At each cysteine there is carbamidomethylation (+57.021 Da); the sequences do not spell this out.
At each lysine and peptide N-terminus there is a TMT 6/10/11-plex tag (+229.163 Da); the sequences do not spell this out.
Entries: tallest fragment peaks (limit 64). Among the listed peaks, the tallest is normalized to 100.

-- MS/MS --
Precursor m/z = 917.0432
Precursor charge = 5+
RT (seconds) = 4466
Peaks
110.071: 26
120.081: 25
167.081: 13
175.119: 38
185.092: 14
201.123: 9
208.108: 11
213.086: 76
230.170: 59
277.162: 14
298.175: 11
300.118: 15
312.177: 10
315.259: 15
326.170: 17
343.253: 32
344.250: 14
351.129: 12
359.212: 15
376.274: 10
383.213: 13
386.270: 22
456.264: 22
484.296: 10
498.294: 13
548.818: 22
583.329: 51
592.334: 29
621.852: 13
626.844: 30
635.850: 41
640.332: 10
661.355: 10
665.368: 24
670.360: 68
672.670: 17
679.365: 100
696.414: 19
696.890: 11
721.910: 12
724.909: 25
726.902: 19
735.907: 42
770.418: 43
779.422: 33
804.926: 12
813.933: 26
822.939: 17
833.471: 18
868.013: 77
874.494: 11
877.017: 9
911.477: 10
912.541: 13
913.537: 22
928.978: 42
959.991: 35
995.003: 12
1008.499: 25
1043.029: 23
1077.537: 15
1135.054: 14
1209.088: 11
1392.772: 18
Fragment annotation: 175.119 is y(1) +R; 312.177 is y(2) +H; 383.213 is y(3) +A; 583.329 is y(5) +SL; 696.414 is y(6) +I; 833.471 is y(7) +H; 724.909 is y(10)(2+) +KEE; 959.991 is y(14)(2+); 640.332 is y(14)(3+); 386.270 is b(1) +R; 498.294 is b(7)(2+); 548.818 is b(8)(2+) +T; 592.334 is b(9)(2+) +S; 635.850 is b(10)(2+) +S; 679.365 is b(11)(2+) +S; 735.907 is b(12)(2+) +L; 779.422 is b(13)(2+) +S; 822.939 is b(14)(2+) +S; 928.978 is b(16)(2+) +PD; 1043.029 is y(16)-H3PO4(2+); 626.844 is b(10)-H2O(2+); 670.360 is b(11)-H2O(2+); 726.902 is b(12)-H2O(2+); 770.418 is b(13)-H2O(2+); 813.933 is b(14)-H2O(2+); 167.081 is int. PS-H2O; 185.092 is int. PS; 201.123 is int. SL; 213.086 is int. PD; 300.118 is int. SPD; 326.170 is int. PDI; 110.071 is imm H; 120.081 is imm F; 230.170 is intact tag
Peptide candidates: {"RPPSQSLTSSSLSSPDIFDS(+79.97)PS(+79.97)PEEDKEEHISLAHR": "fairly high"}
Elemental formula: C184[13C]8H306N50[15N]2O73P2
Theoretical neutral mass: 4580.1515 Da
Matched intensity: 67%
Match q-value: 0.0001
Species: Homo sapiens

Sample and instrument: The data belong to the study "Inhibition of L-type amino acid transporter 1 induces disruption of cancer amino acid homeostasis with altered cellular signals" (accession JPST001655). The sample analysed here came from Homo sapiens. Conditions of this sample: material: biliary tract cancer cells; strain: KKU-100; time: 15 min; extract: Fe(III)-IMAC phosphopeptide enrichment. Cleavage enzyme: trypsin. Measurements were performed with Q Exactive as the instrument.